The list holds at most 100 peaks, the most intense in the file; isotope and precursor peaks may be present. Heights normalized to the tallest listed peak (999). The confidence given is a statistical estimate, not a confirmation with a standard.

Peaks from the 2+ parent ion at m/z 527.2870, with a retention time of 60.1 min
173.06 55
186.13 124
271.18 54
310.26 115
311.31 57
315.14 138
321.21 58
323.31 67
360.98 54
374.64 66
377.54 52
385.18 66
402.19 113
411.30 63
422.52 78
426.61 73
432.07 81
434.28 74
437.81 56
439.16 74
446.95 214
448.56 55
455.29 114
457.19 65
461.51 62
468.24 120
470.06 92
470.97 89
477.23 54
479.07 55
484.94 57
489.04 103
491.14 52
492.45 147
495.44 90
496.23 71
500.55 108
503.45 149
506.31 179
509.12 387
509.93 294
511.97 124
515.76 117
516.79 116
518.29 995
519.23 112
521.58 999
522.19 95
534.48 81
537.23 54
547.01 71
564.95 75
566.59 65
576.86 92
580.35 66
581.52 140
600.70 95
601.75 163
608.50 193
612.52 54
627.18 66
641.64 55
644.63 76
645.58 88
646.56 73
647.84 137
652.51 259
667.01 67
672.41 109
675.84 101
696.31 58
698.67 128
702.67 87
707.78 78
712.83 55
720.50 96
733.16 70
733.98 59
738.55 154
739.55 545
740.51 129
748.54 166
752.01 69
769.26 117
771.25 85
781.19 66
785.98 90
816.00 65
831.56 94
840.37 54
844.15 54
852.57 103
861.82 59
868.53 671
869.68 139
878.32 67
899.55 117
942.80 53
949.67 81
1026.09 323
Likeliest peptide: NAESAIEALK[+8.0142]
Chance of being right: 99%
Also possible: none close
Mods: a heavy SILAC label on K10
Formula: C38[13C]6H76N10[15N]2O17
Calculated monoisotopic mass: 1052.5593 Da
Share of listed intensity explained: 29%
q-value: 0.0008
Order not shown by the fragments: N1-A2, E7-L9
Assignments: 186.13: b2 | 315.14: b3 | 321.21: y3-H2O | 385.18: b4-NH3 | 402.19: b4 | 455.29: b5-H2O | 468.24: y4 | 518.29: parent-H2O²⁺ | 581.52: y5 | 652.51: y6 | 739.55: y7 | 740.51: y7 13C | 868.53: y8 | 869.68: y8 13C | 899.55: b9

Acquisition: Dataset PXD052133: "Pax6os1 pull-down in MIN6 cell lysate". Sample source (organism): Mus musculus. Streptavidin-aptamer tagged RNA bait on streptavidin beads, incubated with SILAC MIN6 lysate (heavy: Pax6os1; light: Slc16a1 3' UTR control), biotin elution; Orbitrap Fusion LC-MS/MS. Sample conditions: strain: MIN6; material: cell lysate; treatment: RNA pull-down; bait: Pax6os1 (heavy) mixed with Slc16a1 3' UTR control (light). Proteolytic enzyme: trypsin. Note that the data were acquired on Orbitrap Fusion with CID fragmentation. Expect fragment mass errors of up to 0.5 m/z.